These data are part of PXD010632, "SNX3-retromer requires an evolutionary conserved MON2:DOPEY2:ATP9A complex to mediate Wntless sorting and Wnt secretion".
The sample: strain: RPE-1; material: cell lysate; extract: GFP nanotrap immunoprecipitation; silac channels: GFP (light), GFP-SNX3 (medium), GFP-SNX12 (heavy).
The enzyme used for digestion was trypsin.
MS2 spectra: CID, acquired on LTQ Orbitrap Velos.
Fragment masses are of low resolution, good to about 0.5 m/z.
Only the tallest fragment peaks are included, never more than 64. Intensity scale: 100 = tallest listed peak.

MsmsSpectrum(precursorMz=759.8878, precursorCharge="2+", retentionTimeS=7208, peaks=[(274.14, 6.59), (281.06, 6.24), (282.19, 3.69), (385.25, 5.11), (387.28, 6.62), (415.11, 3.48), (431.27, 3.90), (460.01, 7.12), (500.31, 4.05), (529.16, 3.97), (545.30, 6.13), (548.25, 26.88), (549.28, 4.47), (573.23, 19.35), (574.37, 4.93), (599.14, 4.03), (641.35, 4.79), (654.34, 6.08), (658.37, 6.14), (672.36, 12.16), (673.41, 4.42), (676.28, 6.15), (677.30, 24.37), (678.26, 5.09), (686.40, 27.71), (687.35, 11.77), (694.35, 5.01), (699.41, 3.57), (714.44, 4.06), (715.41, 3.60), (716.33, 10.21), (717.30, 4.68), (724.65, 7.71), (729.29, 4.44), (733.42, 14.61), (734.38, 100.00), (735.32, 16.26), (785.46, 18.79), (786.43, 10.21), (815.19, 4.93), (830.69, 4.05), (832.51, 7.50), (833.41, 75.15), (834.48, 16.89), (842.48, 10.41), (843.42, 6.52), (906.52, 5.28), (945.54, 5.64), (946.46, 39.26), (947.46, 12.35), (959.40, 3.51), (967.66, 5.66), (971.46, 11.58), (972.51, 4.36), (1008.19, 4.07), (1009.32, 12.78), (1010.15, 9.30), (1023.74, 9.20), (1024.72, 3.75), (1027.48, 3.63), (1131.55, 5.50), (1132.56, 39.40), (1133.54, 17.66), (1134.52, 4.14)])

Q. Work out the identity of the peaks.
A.
| m/z | ion |
|---|---|
| 385.25 | y(3) |
| 548.25 | y(4) |
| 677.30 | y(5) |
| 734.38 | y(6) |
| 833.41 | y(7) |
| 946.46 | y(8) |
| 1132.56 | y(9) |
| 274.14 | b(3) |
| 387.28 | b(4) |
| 573.23 | b(5) |
| 686.40 | b(6) |
| 785.46 | b(7) |
| 842.48 | b(8) |
| 971.46 | b(9) |
| 1134.52 | b(10) |
| 716.33 | y(6)-H2O |
| 545.30 | a(5) |
| 658.37 | a(6) |
| 549.28 | y(4) isotope |
| 574.37 | b(5) isotope |
| 678.26 | y(5) isotope |
| 687.35 | b(6) isotope |
| 735.32 | y(6) isotope |
| 786.43 | b(7) isotope |
| 834.48 | y(7) isotope |
| 843.42 | b(8) isotope |
| 947.46 | y(8) isotope |
| 972.51 | b(9) isotope |
| 1133.54 | y(9) isotope |

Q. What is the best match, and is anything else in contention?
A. AAMIWIVGEYAER(+10.01)
Probability correct: 0.99

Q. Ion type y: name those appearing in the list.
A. y3, y4, y5, y6, y7, y8 and y9.

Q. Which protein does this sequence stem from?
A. AP-1 complex subunit beta-1 (AP1B1, Q10567), residues 446 to 458; number of other genes with the same peptide: 1.